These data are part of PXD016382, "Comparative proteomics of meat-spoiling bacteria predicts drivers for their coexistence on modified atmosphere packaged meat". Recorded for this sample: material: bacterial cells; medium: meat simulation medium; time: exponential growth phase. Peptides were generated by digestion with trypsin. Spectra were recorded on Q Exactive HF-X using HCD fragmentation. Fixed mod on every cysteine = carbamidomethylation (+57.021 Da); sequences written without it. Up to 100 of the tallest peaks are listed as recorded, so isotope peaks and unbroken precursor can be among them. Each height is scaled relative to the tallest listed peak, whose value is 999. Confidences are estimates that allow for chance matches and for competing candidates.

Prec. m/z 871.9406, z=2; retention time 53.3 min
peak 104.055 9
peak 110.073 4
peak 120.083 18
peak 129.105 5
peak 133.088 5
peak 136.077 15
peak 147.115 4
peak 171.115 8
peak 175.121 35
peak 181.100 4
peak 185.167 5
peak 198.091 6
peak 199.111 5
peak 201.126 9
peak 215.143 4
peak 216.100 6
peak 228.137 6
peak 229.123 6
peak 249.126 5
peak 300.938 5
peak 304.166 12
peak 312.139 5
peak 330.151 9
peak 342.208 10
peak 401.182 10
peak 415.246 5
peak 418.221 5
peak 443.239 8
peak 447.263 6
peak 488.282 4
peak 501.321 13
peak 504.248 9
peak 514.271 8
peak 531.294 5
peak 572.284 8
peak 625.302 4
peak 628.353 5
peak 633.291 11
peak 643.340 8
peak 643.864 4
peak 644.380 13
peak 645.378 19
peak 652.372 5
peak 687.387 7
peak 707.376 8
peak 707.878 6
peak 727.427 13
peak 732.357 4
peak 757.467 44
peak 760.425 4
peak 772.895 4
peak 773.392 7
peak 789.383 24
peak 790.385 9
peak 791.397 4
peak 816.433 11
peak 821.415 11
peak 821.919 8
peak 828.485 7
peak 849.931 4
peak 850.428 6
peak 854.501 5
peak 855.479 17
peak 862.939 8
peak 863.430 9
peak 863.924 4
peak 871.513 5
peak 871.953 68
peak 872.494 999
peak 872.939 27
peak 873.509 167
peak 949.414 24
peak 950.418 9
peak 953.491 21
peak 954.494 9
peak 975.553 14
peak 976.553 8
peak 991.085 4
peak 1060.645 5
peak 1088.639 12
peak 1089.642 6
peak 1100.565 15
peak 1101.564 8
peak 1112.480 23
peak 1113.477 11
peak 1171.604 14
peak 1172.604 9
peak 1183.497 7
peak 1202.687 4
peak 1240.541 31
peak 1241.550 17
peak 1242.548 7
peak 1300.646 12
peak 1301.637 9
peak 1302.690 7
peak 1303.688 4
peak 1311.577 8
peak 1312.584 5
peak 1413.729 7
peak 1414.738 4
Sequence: TPMLEAFHEADNVLR
Reliability: firm, 99%
Lower-ranked matches: nothing close
Chemical formula: C76H119N21O24S
Calculated monoisotopic mass: 1741.8458 Da
Precursor mass error: +12.0 ppm
Explained intensity: 14%
Bond coverage: 11 of 14
Residues whose order the peaks leave open: A10-D11, N12-L14
Ions assigned:
imm. M: 104.055
imm. H: 110.073
imm. F: 120.083
a(2): 171.115
y(1): 175.121
b(2)-H2O: 181.100
b(2): 199.111
b(3)-H2O: 312.139
b(3): 330.151
a(4): 415.246
b(4): 443.239
y(4): 501.321
b(5): 572.284
b(6)-H2O: 625.302
y(6): 687.387
y(12)²⁺: 707.376
y(12)²⁺+i: 707.878
y(13)²⁺: 772.895
y(7): 816.433
y(14)²⁺: 821.415
y(14)²⁺+i: 821.919
p-H2O²⁺: 862.939
p-NH3²⁺: 863.430
p-NH3²⁺+i: 863.924
y(8): 953.491
y(8)+i: 954.494
y(9): 1100.565
y(9)+i: 1101.564
y(10): 1171.604
y(10)+i: 1172.604
y(11): 1300.646
y(12): 1413.729
y(12)+i: 1414.738
Probable second peptide in the scan: FNRPIVTFINTAGAYCGVEAEER (3+), giving y(2) 304.166, y(4) 504.248, y(5) 633.291, y(7) 789.383, b(7) 828.485, y(8) 949.414, b(8) 975.553, b(9) 1088.639, y(9) 1112.480, b(10) 1202.687, y(11) 1240.541, y(12) 1311.577